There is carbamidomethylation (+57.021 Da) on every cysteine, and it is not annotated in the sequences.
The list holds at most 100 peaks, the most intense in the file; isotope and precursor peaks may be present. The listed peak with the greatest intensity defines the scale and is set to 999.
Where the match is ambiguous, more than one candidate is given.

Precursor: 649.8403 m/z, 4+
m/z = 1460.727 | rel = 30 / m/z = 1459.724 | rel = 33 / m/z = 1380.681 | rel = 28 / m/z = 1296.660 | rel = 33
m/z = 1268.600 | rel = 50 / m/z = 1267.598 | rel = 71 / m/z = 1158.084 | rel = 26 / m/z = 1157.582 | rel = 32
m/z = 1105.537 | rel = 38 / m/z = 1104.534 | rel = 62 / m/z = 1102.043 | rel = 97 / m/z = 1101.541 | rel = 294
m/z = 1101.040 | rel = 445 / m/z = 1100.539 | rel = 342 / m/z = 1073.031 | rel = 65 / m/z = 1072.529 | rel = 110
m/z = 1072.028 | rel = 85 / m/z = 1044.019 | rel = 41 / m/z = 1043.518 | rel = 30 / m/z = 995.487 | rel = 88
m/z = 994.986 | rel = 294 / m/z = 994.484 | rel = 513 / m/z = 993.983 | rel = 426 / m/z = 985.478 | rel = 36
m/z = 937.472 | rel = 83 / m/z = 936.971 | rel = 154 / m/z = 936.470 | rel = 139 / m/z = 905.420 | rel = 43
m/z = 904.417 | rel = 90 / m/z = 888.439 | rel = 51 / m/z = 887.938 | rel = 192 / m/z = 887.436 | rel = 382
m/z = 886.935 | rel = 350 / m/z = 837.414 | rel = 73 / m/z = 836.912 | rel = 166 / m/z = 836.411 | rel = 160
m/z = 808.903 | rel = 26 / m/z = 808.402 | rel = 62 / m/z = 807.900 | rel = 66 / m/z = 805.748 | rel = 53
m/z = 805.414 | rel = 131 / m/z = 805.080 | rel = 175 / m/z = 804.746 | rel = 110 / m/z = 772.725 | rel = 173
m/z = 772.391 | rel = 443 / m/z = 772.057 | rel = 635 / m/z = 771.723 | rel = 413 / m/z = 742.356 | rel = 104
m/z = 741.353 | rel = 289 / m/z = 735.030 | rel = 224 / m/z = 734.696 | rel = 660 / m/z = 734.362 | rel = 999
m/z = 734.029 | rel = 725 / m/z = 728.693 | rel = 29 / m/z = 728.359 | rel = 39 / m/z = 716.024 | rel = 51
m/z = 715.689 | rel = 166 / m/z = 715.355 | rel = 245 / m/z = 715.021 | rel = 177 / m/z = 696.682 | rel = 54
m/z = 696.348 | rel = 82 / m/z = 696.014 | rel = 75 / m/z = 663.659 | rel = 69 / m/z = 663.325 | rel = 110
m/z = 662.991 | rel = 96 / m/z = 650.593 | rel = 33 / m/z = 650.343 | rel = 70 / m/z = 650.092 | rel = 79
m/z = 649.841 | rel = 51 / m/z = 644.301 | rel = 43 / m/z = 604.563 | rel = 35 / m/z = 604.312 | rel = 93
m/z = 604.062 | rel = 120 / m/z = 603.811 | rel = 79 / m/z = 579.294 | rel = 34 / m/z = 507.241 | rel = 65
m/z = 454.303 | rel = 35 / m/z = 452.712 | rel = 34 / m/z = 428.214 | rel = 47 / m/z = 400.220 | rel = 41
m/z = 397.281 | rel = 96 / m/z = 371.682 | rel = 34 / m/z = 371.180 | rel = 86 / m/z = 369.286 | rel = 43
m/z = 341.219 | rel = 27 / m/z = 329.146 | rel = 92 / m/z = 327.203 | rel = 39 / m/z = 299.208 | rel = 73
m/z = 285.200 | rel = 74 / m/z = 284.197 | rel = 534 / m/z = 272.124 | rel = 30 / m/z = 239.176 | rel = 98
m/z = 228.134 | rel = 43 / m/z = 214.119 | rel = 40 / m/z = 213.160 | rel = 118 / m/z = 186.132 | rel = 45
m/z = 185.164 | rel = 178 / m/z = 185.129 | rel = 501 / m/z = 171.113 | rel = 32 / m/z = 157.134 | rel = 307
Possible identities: {"ALVLGGVDVTGPHLYSIYPHGSTDK": "99%"}
Calculated monoisotopic mass: 2595.3333 Da
Matched intensity: 96%
Backbone bonds with an ion: 17 of 24
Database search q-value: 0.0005
Taxon: Homo sapiens
Precursor neutral mass: 2595.332 Da
Termini: one end was not made by the enzyme
Order not fixed by the main ion series: A1-L2, P12-H13, S16-I17, G21-K25
Assignments: 157.134 is a2 | 171.113 is internal LG | 185.129 is b2 | 185.164 is internal LV-CO | 186.132 is b2 iso1 | 213.160 is internal LV | 214.119 is internal GGV | 228.134 is internal LGG | 272.124 is internal GVD | 284.197 is b3 | 285.200 is b3 iso1 | 327.203 is internal VLGG | 329.146 is internal GGVD | 369.286 is a4 | 371.180 is y7^2 | 371.682 is y7^2 iso1 | 397.281 is b4 | 452.712 is y8^2 | 454.303 is b5 | 507.241 is y5 | 603.811 is y23^4 | 604.062 is y23^4 iso1 | 604.312 is y23^4 iso2 | 604.563 is y23^4 iso3 | 644.301 is y6 | 649.841 is precursor^4 | 650.092 is precursor^4 iso1 | 650.343 is precursor^4 iso2 | 650.593 is precursor^4 iso3 | 662.991 is y18^3 | 663.325 is y18^3 iso1 | 663.659 is y18^3 iso2 | 696.014 is y19^3 | 696.348 is y19^3 iso1 | 696.682 is y19^3 iso2 | 715.021 is y20^3 | 715.355 is y20^3 iso1 | 715.689 is y20^3 iso2 | 716.024 is y20^3 iso3 | 734.029 is y21^3 | 734.362 is y21^3 iso1 | 734.696 is y21^3 iso2 | 735.030 is y21^3 iso3 | 741.353 is y7 | 742.356 is y7 iso1 | 771.723 is y22^3 | 772.057 is y22^3 iso1 | 772.391 is y22^3 iso2 | 772.725 is y22^3 iso3 | 804.746 is y23^3 | 805.080 is y23^3 iso1 | 805.414 is y23^3 iso2 | 805.748 is y23^3 iso3 | 807.900 is y14^2 | 808.402 is y14^2 iso1 | 808.903 is y14^2 iso2 | 836.411 is y15^2 | 836.912 is y15^2 iso1 | 837.414 is y15^2 iso2 | 886.935 is y16^2 | 887.436 is y16^2 iso1 | 887.938 is y16^2 iso2 | 888.439 is y16^2 iso3 | 904.417 is y8 | 905.420 is y8 iso1 | 936.470 is y17^2 | 936.971 is y17^2 iso1 | 937.472 is y17^2 iso2 | 985.478 is y18-NH3^2 | 993.983 is y18^2 | 994.484 is y18^2 iso1 | 994.986 is y18^2 iso2 | 995.487 is y18^2 iso3 | 1043.518 is y19^2 | 1044.019 is y19^2 iso1 | 1072.028 is y20^2 | 1072.529 is y20^2 iso1 | 1073.031 is y20^2 iso2 | 1100.539 is y21^2 | 1101.040 is y21^2 iso1 | 1101.541 is y21^2 iso2 | 1102.043 is y21^2 iso3 | 1104.534 is y10 | 1105.537 is y10 iso1 | 1267.598 is y11 | 1268.600 is y11 iso1 | 1380.681 is y12

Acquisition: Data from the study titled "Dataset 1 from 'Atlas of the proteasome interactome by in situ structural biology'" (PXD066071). The sample originates from Homo sapiens. Sample details: treatment: in situ SDA crosslinking with UV; fraction: SEC fraction 6. The digesting enzyme was trypsin. Instrument for these spectra: Orbitrap Eclipse.